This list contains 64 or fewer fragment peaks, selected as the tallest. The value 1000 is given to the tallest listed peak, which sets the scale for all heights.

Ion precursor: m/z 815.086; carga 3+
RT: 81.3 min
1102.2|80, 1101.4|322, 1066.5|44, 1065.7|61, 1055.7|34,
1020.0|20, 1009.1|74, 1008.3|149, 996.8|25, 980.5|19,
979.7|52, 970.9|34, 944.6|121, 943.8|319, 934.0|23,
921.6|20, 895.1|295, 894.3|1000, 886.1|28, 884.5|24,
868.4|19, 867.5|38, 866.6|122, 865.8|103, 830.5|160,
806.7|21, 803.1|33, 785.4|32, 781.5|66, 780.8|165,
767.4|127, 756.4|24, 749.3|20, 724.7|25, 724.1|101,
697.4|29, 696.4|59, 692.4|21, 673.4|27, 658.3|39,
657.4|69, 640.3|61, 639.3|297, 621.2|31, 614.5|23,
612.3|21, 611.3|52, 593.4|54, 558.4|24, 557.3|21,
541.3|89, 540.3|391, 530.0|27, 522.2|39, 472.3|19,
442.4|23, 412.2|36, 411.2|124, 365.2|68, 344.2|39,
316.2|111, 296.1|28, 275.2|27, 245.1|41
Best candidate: EIADEVGAVLMVDMAHFAGLVAGK [near certain]
Elemental formula: C108H175N27O33S2 | Protein match: Serine hydroxymethyltransferase (glyA, U1FBK2)
Identified fragments:
1102.2|80 [unknown], 1101.4|322 [y11 or y22²⁺], 1066.5|44 [unknown], 1065.7|61 [y21²⁺], 1055.7|34 [unknown],
1020.0|20 [unknown], 1009.1|74 [unknown], 1008.3|149 [y20²⁺], 996.8|25 [unknown], 980.5|19 [unknown],
979.7|52 [unknown], 970.9|34 [unknown], 944.6|121 [unknown], 943.8|319 [y19²⁺], 934.0|23 [unknown],
921.6|20 [unknown], 895.1|295 [unknown], 894.3|1000 [y18²⁺], 886.1|28 [unknown], 884.5|24 [b9],
868.4|19 [unknown], 867.5|38 [b9-H2O 13C], 866.6|122 [b9-H2O], 865.8|103 [y17²⁺], 830.5|160 [unknown],
806.7|21 [unknown], 803.1|33 [unknown], 785.4|32 [b8], 781.5|66 [unknown], 780.8|165 [y15²⁺],
767.4|127 [b8-H2O], 756.4|24 [unknown], 749.3|20 [unknown], 724.7|25 [unknown], 724.1|101 [y14²⁺],
697.4|29 [b7-H2O 13C], 696.4|59 [b7-H2O], 692.4|21 [unknown], 673.4|27 [unknown], 658.3|39 [unknown],
657.4|69 [b6], 640.3|61 [b6-H2O 13C], 639.3|297 [b6-H2O], 621.2|31 [unknown], 614.5|23 [b12²⁺],
612.3|21 [unknown], 611.3|52 [unknown], 593.4|54 [unknown], 558.4|24 [b5], 557.3|21 [unknown],
541.3|89 [b5-H2O 13C], 540.3|391 [b5-H2O], 530.0|27 [unknown], 522.2|39 [unknown], 472.3|19 [unknown],
442.4|23 [unknown], 412.2|36 [b4-H2O 13C], 411.2|124 [b4-H2O], 365.2|68 [unknown], 344.2|39 [unknown],
316.2|111 [unknown], 296.1|28 [b3-H2O], 275.2|27 [y3], 245.1|41 [unknown]

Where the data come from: The sample originates from Cutibacterium granulosum DSM 20700. enzyme=trypsin. Acquired on Orbitrap Fusion Lumos with CID. MS2 resolution: low (0.5 m/z tolerance).